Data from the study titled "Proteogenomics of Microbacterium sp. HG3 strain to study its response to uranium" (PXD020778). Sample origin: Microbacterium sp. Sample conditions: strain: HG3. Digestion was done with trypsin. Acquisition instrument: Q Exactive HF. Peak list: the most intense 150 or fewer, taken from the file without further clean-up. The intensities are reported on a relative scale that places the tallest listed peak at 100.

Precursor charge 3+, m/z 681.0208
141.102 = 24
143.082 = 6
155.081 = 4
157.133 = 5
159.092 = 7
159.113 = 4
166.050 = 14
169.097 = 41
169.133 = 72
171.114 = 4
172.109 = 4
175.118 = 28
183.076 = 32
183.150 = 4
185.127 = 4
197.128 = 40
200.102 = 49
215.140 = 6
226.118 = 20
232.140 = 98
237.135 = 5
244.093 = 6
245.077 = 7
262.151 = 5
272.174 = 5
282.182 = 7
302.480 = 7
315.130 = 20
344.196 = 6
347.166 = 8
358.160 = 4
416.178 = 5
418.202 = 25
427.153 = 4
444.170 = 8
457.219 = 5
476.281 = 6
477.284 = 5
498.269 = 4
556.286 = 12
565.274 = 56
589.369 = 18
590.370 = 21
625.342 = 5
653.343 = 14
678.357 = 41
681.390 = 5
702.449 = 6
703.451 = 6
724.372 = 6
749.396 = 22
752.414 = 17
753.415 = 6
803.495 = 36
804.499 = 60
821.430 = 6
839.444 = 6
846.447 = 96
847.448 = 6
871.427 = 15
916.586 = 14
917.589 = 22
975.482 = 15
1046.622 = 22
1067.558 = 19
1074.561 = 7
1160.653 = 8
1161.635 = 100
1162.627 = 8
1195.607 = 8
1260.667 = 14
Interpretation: GAPVFTAHVSVEPALFADGR (99%)
PTMs: none | Formula: C93H141N25O27 | Calculated monoisotopic mass: 2040.0429 Da | Error: -1.1 ppm | Share of listed intensity explained: 37% | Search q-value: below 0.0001 | Residues the ladder does not order: G1-P3, V4-H8, V9-S10
Ions assigned: y1 +R = 175.118, y2 +G = 232.140, y3 +D = 347.166, y4 +A = 418.202, y5 +F = 565.274, y6 +L = 678.357, y7 +A = 749.396, y8 +P = 846.447, y9 +E = 975.482, y10 +V = 1074.561, y12 +VS = 1260.667, b3 +GAP = 226.118, b12 = 1195.607, int. ADG = 244.093, int. PAL = 282.182, int. PVF = 344.196, int. FTAH = 457.219, int. PVFTAH = 653.343, y8 isotope = 847.448
Looks chimeric with: AQDEITILTLSR [z=2] - b2 = 200.102, y2 = 262.151, b3 = 315.130, b4 = 444.170, y4 = 476.281, y5 = 589.369, y6 = 702.449, y7 = 803.495, y8 = 916.586, y10 = 1160.653